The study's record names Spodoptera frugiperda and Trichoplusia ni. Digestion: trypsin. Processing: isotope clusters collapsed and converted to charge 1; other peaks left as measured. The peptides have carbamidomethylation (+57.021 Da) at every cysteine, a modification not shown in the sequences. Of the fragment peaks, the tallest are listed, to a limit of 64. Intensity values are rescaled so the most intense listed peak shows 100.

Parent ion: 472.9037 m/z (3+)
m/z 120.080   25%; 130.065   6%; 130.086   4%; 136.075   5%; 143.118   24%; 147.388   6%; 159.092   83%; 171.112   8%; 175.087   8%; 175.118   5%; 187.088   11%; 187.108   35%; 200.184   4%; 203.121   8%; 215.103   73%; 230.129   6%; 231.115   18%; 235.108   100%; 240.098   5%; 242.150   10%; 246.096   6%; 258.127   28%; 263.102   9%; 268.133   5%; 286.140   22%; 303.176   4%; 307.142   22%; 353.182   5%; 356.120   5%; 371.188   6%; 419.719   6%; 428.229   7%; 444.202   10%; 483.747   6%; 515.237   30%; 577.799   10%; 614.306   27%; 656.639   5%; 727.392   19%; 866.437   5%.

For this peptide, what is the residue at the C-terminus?
Lysine (K).

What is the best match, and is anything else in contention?
DFGLEQLVAHCK (very strong, 99%)

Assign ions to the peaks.
- 120.080: Imm-F
- 130.086: y1-NH3
- 143.118: internal GL-CO
- 171.112: internal GL
- 235.108: a2
- 242.150: internal QL
- 258.127: y4++
- 263.102: b2
- 307.142: y2
- 419.719: y7-NH3++
- 428.229: y7++
- 444.202: y3
- 483.747: y8-H2O++
- 515.237: y4
- 577.799: y10++
- 614.306: y5
- 727.392: y6

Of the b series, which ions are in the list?
b2.